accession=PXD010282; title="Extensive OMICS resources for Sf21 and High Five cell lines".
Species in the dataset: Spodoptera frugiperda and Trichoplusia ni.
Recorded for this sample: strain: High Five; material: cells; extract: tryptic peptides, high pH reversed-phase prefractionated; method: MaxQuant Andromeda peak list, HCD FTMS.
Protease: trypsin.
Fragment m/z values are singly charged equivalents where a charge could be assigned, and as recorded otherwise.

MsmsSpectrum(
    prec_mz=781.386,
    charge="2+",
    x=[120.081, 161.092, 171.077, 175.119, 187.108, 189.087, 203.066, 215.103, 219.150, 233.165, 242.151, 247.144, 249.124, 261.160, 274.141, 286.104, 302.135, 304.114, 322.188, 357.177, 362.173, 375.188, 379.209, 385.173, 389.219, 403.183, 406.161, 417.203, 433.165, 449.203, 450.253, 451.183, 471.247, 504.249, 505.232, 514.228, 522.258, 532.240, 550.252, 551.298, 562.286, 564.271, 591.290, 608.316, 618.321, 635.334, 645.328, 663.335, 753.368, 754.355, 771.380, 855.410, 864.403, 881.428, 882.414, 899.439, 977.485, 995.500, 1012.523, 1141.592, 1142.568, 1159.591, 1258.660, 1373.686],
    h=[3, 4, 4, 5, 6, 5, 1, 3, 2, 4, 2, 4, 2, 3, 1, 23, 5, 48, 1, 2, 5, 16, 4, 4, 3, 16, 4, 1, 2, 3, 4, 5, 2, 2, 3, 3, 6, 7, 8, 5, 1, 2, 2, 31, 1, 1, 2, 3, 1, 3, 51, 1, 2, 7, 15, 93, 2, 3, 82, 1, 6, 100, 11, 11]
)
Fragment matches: 120.081 immonium F, 161.092 a2, 171.077 b2-H2O, 175.119 y1, 187.108 int DV-CO, 189.087 b2, 203.066 int SD, 215.103 int DV, 219.150 int VF-CO, 233.165 int FI-CO, 242.151 int IQ, 247.144 int VF, 261.160 int FI, 286.104 b3-H2O, 302.135 int SDV, 304.114 b3, 322.188 y2, 362.173 int DVF, 375.188 a4, 379.209 y3, 385.173 b4-H2O, 389.219 int FIQ, 403.183 b4, 449.203 int SDVF, 522.258 a5, 532.240 b5-H2O, 550.252 b5, 551.298 y5, 591.290 y6-NH3, 608.316 y6, 645.328 b6-H2O, 663.335 b6, 753.368 y7-H2O, 754.355 y7-NH3, 771.380 y7, 881.428 y8-H2O, 882.414 y8-NH3, 899.439 y8, 995.500 y9-NH3, 1012.523 y9, 1142.568 y10-NH3, 1159.591 y10, 1258.660 y11, 1373.686 y12
Proposed peptide: TSDVFIQYGTAGFR
P(correct): 99%
PTMs: none
Calculated mass: 1560.7573 Da
Matched intensity: 93%
Protein match: Phosphoacetylglucosamine mutase (LOC113495499, A0A7E5VP73)
Location: 20-33